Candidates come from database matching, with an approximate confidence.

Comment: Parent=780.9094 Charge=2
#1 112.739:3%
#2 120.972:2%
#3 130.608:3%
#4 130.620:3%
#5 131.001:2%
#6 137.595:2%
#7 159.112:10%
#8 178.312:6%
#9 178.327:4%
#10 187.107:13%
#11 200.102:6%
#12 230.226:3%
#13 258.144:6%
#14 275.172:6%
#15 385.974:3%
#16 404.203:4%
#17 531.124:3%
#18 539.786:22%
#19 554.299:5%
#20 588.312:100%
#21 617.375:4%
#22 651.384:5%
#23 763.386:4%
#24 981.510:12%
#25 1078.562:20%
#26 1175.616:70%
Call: SVAQPPPASTAPGQPR
Confidence in the match: 90%
Modified residues: none; Formula: C67H109N21O22; Calculated mass: 1559.8056 Da; Taxon: Rhodotorula toruloides; Measured neutral mass: 1559.804 Da; Order not shown by the fragments: S1-V2, P7-A11, P12-R16
Ions assigned: a2 159.11 | b2 187.11 | internal AQ 200.10 | b3 258.14 | y11²⁺ 539.79 | y5 554.30 | y12²⁺ 588.31 | y10 981.51 | y11 1078.56 | y12 1175.62

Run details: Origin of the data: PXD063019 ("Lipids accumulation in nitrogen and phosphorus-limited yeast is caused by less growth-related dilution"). The study's record names Yarrowia lipolytica and Rhodotorula toruloides. Recorded for this sample: strain: IFO0880; material: cells; method: label-free data-dependent acquisition, Orbitrap Fusion Lumos. The peptides come from proteins digested with trypsin. Tandem mass spectra were obtained by HCD.